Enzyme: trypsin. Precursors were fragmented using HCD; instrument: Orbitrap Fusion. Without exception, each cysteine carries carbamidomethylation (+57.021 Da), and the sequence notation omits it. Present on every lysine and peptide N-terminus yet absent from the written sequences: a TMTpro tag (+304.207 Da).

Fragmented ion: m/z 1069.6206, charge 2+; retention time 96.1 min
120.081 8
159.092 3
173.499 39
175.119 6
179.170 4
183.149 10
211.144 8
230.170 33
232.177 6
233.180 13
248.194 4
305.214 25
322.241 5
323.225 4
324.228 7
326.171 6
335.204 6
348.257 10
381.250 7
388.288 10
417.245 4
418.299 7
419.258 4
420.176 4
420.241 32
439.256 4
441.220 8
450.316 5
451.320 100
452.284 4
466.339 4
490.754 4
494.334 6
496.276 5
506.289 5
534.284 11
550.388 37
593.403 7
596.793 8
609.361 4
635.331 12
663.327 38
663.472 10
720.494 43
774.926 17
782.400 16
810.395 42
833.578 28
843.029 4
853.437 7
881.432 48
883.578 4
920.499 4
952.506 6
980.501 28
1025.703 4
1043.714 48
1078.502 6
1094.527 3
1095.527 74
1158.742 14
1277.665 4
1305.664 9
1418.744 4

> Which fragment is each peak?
[(451.320, "y1 +K"), (550.388, "y2 +V"), (663.472, "y3 +L"), (720.494, "y4 +G"), (833.578, "y5 +L"), (1043.714, "y7 +PI"), (1158.742, "y8 +D"), (420.241, "b1 +D"), (534.284, "b2 +N"), (663.327, "b3 +E"), (810.395, "b4 +F"), (881.432, "b5 +A"), (980.501, "b6 +V"), (1095.527, "b7 +D"), (1305.664, "b9 +PI"), (1418.744, "b10 +L"), (1078.502, "b7-NH3"), (506.289, "a2"), (635.331, "a3"), (782.400, "a4"), (853.437, "a5"), (952.506, "a6"), (1277.665, "a9"), (183.149, "internal-PI-CO"), (211.144, "internal-PI"), (324.228, "internal-PIL"), (326.171, "internal-DPI"), (381.250, "internal-PILG"), (439.256, "internal-DPIL"), (494.334, "internal-PILGL"), (593.403, "internal-PILGLV"), (120.081, "immonium F"), (305.214, "intact tag")]

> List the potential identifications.
* DNEFAVDPILGLVK (high)

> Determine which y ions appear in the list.
y1, y2, y3, y4, y5, y7 and y8.

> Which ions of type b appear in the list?
b1, b2, b3, b4, b5, b6, b7, b9 and b10.